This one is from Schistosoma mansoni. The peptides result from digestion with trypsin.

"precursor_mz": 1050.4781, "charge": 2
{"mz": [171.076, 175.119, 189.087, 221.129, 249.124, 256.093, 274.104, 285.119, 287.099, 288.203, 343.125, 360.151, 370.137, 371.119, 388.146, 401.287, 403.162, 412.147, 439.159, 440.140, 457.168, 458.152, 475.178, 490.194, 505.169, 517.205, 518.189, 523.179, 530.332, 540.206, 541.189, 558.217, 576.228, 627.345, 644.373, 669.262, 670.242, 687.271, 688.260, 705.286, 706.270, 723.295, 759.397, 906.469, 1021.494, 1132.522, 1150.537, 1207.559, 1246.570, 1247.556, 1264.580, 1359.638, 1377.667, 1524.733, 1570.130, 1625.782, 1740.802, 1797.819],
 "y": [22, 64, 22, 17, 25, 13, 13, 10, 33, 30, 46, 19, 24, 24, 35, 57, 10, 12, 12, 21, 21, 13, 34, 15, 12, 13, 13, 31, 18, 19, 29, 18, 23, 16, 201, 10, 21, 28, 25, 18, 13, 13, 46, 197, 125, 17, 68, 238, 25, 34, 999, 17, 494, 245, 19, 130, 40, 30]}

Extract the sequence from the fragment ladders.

For the precursor at m/z 1050.4781 in charge state 2+, the neutral mass is 2098.942 Da.

y series, C-terminal residue first, counted from water plus a proton (19.018):
y1 175.119: +156.101 = R
y2 288.203: +113.084 = L/I
y3 401.287: +113.084 = L/I
y4 530.332: +129.045 = E
y5 644.373: +114.041 = N
y6 759.397: +115.024 = D
y7 906.469: +147.072 = F
y8 1021.494: +115.025 = D
y9 1150.537: +129.043 = E
y10 1207.559: +57.022 = G
y11 1264.580: +57.021 = G
y12 1377.667: +113.087 = L/I
y13 1524.733: +147.066 = F
y14 1625.782: +101.049 = T
y15 1740.802: +115.020 = D
y16 1797.819: +57.017 = G
Difference between MH+ and the last y ion: 302.13 = residues left unassigned

The b series is read from the N-terminus and starts from a proton (1.007):
b2 189.087: +188.080 = a gap (could be G + M, or S + T, in either order)
b4 360.151: +171.064 = a gap (could be G + N, in either order)
b5 475.178: +115.027 = D
b6 576.228: +101.050 = T
b7 723.295: +147.067 = F

The complement of y 1797.819 lies 114.05 from b 189.087: N

Together the steps give (188.080 Da)NGDTFLGGEDFDNELLR, with each open stretch written as its mass. L stands for leucine or isoleucine, which have the same mass.

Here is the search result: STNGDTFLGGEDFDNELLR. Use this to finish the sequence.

188.080 = ST (calculated 188.080)
Whole peptide: calculated 2098.944 Da, measured 2098.942.

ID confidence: 99%
Identified fragments: {"b2-18": 171.076, "y1": 175.119, "b2": 189.087, "internal-TF-28": 221.129, "internal-TF": 249.124, "internal-GDT-18": 256.093, "internal-GDT": 274.104, "b3-18": 285.119, "internal-NGD": 287.099, "y2": 288.203, "b4-17": 343.125, "b4": 360.151, "internal-TNGD": 388.146, "y3": 401.287, "b5-18": 457.168, "b5-17": 458.152, "b5": 475.178, "y4": 530.332, "b6-18": 558.217, "b6": 576.228, "y5-17": 627.345, "y5": 644.373, "b7-18": 705.286, "b7-17": 706.270, "b7": 723.295, "y6": 759.397, "y7": 906.469, "y8": 1021.494, "y9-18": 1132.522, "y9": 1150.537, "y10": 1207.559, "y11-18": 1246.570, "y11-17": 1247.556, "y11": 1264.580, "y12": 1377.667, "y13": 1524.733, "y14": 1625.782, "y15": 1740.802, "y16": 1797.819}